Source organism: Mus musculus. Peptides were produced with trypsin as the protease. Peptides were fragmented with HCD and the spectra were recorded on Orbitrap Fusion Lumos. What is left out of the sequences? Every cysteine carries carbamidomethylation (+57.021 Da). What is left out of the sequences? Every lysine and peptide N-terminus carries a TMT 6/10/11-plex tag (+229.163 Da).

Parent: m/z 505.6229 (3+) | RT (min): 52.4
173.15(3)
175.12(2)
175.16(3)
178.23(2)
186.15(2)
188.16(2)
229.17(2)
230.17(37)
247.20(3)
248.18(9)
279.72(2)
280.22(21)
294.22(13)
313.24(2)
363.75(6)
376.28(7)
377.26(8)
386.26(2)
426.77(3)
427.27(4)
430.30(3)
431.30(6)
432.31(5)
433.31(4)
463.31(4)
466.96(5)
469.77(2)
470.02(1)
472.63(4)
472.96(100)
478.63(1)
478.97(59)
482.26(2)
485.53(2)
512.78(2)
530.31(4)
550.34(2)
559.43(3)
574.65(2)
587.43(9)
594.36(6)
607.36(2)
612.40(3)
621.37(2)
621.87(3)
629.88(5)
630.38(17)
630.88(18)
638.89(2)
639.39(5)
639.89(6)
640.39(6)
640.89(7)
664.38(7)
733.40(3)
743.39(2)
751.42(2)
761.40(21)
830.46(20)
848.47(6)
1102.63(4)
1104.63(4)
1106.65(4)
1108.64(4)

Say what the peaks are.
376.28 y1 +K, 463.31 y2 +S, 550.34 y3 +S, 607.36 y4 +G, 664.38 y5 +G, 587.43 b1 +K, 294.22 b1++, 733.40 y6-H3PO4, 830.46 y7-H3PO4, 377.26 b3-H3PO4++, 559.43 a1, 472.96 precursor-H3PO4+++, 230.17 tag ion

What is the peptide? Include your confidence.
#1 KPS(ph)GGSSK (prob. 99%)

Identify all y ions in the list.
y1, y2, y3, y4 and y5.

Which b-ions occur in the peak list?
b1.

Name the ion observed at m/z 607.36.
The peak at m/z 607.36 is assigned to y4, which represents the last 4 residues (GSSK), charge 1+.

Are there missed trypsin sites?
Missed cleavages: none.